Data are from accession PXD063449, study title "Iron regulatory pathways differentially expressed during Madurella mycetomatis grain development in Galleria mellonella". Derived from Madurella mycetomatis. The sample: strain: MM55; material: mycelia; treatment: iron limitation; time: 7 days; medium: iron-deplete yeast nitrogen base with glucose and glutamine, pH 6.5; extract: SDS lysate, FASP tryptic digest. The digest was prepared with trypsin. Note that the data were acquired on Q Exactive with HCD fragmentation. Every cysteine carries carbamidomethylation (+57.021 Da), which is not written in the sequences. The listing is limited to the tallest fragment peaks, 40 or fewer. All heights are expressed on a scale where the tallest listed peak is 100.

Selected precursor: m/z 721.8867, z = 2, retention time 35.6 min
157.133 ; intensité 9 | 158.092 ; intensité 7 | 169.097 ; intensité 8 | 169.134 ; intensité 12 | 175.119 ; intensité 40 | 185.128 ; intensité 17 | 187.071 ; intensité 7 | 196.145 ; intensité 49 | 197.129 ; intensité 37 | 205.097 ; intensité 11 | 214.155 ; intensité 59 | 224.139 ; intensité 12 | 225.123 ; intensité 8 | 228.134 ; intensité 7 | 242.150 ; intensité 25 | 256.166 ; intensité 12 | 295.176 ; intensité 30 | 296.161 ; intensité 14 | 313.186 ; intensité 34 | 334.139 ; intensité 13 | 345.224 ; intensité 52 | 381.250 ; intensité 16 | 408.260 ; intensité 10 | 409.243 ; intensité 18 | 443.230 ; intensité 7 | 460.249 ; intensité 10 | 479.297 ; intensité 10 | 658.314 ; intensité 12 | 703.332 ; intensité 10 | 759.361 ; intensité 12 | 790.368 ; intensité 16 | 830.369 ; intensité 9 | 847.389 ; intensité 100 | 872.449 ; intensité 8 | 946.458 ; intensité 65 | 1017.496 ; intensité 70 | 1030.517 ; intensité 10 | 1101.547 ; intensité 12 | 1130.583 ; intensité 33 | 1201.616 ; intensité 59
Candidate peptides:
1) QIALAVGSNEDAVR: confident, 99%
Mods: none | Calculated mass: 1441.7525 Da | Error: +4.4 ppm | Explained intensity: 78% | Bonds covered: 10 of 13 | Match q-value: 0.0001 | From protein: Carbamoyl phosphate synthase arginine-specific large chain, mitochondrial (MMYC01_200506, A0A175WGX2) | Taxon: Madurella mycetomatis | Precursor neutral mass: 1441.759 Da | Residues whose order the peaks leave open: Q1-I2, N9-E10, A12-V13
Peak labels:
ion	m/z
internal-IA-CO	157.133
y1-NH3	158.092
y1	175.119
internal-IA	185.128
internal-DA	187.071
a2	214.155
b2-H2O	224.139
b2-NH3	225.123
internal-AVG	228.134
b2	242.150
internal-ALA	256.166
b3-H2O	295.176
b3-NH3	296.161
b3	313.186
y3	345.224
b4-H2O	408.260
b4-NH3	409.243
y4	460.249
b5-H2O	479.297
y6	703.332
y7	790.368
y8-NH3	830.369
y8	847.389
y9	946.458
y10	1017.496
y11	1130.583
y12	1201.616